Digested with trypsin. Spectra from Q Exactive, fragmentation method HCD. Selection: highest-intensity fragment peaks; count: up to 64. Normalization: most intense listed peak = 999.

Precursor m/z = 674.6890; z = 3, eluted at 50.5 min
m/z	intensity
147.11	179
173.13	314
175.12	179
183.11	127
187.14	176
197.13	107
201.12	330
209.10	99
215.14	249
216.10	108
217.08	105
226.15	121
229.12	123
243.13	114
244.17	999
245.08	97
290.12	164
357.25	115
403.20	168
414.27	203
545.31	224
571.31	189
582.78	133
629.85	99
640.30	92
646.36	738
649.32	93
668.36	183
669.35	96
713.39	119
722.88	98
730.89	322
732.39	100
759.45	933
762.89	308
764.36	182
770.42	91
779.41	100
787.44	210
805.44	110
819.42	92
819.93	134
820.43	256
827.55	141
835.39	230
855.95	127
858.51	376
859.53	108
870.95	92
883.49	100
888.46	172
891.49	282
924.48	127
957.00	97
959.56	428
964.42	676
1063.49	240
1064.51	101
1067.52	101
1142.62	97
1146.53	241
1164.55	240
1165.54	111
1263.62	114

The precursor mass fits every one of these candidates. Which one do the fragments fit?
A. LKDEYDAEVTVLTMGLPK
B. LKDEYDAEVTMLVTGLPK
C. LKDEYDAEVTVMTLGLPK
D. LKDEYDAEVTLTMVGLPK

Answer: A, LKDEYDAEVTVLTMGLPK. Count of matched b and y ions: 18 for A, 14 for B, 16 for C and 14 for D.

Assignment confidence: 99%
Matched peaks: 147.11 [y1]; 173.13 [VT-CO internal]; 183.11 [VT-H2O internal]; 187.14 [LT-CO internal]; 197.13 [LT-H2O internal]; 201.12 [VT internal]; 215.14 [LT internal]; 217.08 [DE-CO internal]; 226.15 [y2-H2O]; 229.12 [EV internal]; 244.17 [y2]; 245.08 [DE internal]; 290.12 [TMG internal]; 357.25 [y3]; 403.20 [LTMG internal]; 414.27 [y4]; 545.31 [y5]; 582.78 [b10²⁺]; 629.85 [y12²⁺]; 646.36 [y6]; 649.32 [b5]; 759.45 [y7]; 764.36 [b6]; 835.39 [b7]; 858.51 [y8]; 959.56 [y9]; 964.42 [b8]; 1063.49 [b9]; 1146.53 [b10-H2O]; 1164.55 [b10]; 1263.62 [b11]